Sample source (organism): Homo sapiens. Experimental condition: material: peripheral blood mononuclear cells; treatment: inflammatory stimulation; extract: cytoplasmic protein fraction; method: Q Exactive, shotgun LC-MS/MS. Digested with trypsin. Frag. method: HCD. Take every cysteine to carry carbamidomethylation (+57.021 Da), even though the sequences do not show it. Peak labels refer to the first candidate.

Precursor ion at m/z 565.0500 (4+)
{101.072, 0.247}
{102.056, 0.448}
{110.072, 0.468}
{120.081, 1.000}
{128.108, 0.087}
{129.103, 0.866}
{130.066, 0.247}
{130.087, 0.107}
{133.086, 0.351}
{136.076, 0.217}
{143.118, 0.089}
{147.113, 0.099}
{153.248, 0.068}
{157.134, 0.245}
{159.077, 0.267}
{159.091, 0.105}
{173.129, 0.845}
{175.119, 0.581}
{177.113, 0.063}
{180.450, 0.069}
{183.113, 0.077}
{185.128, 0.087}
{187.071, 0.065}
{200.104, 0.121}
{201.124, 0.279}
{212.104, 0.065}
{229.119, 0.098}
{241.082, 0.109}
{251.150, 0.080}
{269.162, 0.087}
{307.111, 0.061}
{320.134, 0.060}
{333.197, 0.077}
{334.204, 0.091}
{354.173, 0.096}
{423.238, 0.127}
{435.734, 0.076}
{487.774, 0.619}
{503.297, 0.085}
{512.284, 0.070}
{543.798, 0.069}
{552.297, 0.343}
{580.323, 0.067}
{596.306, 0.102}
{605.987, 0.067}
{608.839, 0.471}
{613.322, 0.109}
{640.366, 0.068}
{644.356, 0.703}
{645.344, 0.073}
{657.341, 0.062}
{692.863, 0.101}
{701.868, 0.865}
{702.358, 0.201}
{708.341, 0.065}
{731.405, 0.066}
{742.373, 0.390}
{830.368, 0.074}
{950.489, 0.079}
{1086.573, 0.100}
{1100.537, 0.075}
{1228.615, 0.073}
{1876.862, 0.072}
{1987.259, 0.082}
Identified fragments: {"Q immonium": 101.07, "E immonium": 102.06, "y1": 175.12, "y8++": 487.77, "y4": 503.30, "y9++": 552.30, "b5-NH3": 596.31, "y10++": 608.84, "y11++": 644.36, "y12-H2O++": 692.86, "y12++": 701.87, "y6": 731.41, "b6": 742.37}
Suggested sequence: KNLQEEIDALESRVESIQR
Posterior probability: 99%
Modifications: none; Elemental formula: C94H161N29O35; Calculated monoisotopic mass: 2256.1710 Da; Error: -0.0 ppm; Intensity explained: 38%